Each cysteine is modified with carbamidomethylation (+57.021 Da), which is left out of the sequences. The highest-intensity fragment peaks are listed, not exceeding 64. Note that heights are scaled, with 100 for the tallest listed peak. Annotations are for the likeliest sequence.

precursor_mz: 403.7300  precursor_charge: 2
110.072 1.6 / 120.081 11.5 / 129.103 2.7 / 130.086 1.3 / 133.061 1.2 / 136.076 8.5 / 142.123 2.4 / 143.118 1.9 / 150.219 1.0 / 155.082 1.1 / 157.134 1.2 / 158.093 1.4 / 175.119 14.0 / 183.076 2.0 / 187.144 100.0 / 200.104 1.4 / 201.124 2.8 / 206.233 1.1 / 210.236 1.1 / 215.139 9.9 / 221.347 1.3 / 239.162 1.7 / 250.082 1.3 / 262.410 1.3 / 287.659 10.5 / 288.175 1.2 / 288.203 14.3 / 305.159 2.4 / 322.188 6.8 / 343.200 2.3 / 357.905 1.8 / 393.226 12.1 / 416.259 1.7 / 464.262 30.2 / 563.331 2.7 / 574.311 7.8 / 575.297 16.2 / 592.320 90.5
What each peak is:
175.119: y1 +R
322.188: y2 +F
393.226: y3 +A
464.262: y4 +A
592.320: y5 +Q
215.139: b2 +TI
343.200: b3 +Q
158.093: y1-17
305.159: y2-17
575.297: y5-17
187.144: a2
200.104: QA internal
120.081: imm(F)
Candidate: TIQAAFR
Assignment confidence: confident
Chemical formula: C36H59N11O10
Calculated monoisotopic mass: 805.4446 Da
Mass error: +1.0 ppm
Share of listed intensity explained: 80%
Cleavages seen: 5 of 6
Organism: Homo sapiens
Precursor neutral mass: 805.445 Da
Stretches of unproven order: T1-I2

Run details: The sample was prepared from Homo sapiens. Digestion: trypsin. Fragment ions were generated by HCD.